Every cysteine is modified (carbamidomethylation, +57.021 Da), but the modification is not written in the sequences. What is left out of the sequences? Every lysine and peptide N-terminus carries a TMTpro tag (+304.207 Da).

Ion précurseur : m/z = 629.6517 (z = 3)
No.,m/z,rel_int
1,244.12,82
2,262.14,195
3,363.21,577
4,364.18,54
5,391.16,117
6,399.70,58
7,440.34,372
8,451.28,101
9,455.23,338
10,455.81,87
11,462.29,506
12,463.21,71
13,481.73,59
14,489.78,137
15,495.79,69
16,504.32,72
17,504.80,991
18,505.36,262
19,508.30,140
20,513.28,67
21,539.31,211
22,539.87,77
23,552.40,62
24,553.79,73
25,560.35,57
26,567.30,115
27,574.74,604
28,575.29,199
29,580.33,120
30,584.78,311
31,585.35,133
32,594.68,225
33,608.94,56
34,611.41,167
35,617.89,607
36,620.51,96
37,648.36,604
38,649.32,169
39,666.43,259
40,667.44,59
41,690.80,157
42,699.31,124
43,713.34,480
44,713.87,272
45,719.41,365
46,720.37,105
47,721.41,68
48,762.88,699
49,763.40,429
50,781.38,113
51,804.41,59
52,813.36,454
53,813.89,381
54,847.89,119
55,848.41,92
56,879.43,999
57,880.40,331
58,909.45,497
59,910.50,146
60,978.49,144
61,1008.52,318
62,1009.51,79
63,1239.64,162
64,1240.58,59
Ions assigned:
| m/z | ion |
|---|---|
| 244.12 | y2-H2O |
| 262.14 | y2 |
| 363.21 | y3 |
| 364.18 | y3 13C |
| 440.34 | y7++ |
| 462.29 | y4 |
| 463.21 | y4 13C |
| 489.78 | y8++ |
| 495.79 | b6-H2O++ |
| 504.80 | b6++ |
| 539.31 | a2 |
| 553.79 | y9++ |
| 567.30 | b2 |
| 584.78 | b7++ |
| 611.41 | y10++ or b8-H2O++ |
| 620.51 | b8++ |
| 648.36 | y5 |
| 649.32 | y5 13C |
| 666.43 | b3 |
| 667.44 | b3 13C |
| 713.34 | b9++ |
| 719.41 | y6 |
| 720.37 | y6 13C |
| 762.88 | b10++ |
| 781.38 | b4 |
| 804.41 | b11-H2O++ |
| 813.36 | b11++ |
| 847.89 | b12-H2O++ |
| 879.43 | y7 |
| 880.40 | y7 13C |
| 909.45 | b5 |
| 910.50 | b5 13C |
| 978.49 | y8 |
| 1008.52 | b6 |
| 1009.51 | b6 13C |
| 1239.64 | b8 |
| 1240.58 | b8 13C |
Likeliest peptide: FDVDQVCAWVTSR
Assignment confidence: near certain, 99%
Calculated monoisotopic mass: 1885.9317 Da
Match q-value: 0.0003
Protein match: Pyrophosphate--fructose 6-phosphate 1-phosphotransferase (pfp, A0A291Q5P3)

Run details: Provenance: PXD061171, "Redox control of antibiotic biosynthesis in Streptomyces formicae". Biological source: Streptomyces formicae. Proteolysis: trypsin. Spectra from Orbitrap Eclipse, fragmentation method CID. Low-resolution MS/MS; allow 0.5 m/z on fragment masses.